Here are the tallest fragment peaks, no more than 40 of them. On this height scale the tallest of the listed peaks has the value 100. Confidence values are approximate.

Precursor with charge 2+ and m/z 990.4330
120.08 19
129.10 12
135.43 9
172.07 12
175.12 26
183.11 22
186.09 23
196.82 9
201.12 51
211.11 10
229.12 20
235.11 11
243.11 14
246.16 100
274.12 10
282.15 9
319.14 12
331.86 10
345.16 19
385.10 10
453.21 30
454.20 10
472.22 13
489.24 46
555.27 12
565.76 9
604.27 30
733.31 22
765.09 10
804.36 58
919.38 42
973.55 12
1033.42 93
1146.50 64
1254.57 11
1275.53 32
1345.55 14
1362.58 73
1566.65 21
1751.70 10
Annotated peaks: 175.12 is y1; 246.16 is y2; 489.24 is y4; 604.27 is y5; 733.31 is y6; 804.36 is y7; 919.38 is y8; 1033.42 is y9; 1146.50 is y10; 1275.53 is y11; 1362.58 is y12; 1566.65 is y14; 229.12 is b2; 472.22 is y4-NH3; 1345.55 is y12-NH3; 211.11 is b2-H2O; 282.15 is b3-H2O; 453.21 is b5-H2O; 454.20 is b5-NH3; 201.12 is a2; 172.07 is internal NG; 186.09 is internal AN; 235.11 is internal FS; 243.11 is internal ANG; 319.14 is internal NGF; 120.08 is imm F
Matches: {"EVANGFSELNDAEDQDAR": "99%"}
Calculated mass: 1978.8504 Da
Error: +0.5 ppm
Intensity explained: 84%
Cleavages seen: 13 of 17
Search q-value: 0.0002
Protein: Lysine--tRNA ligase (lysS, Q9KU60)
Location: 427-444

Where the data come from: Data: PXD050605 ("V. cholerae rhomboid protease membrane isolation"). Species sampled: Vibrio cholerae O1 biovar El Tor str. N16961. The sample: strain: N16961; material: membrane fraction; fraction: gel band 10. Enzymatic digestion was performed using trypsin. Tandem mass spectra were obtained on Orbitrap Fusion Lumos.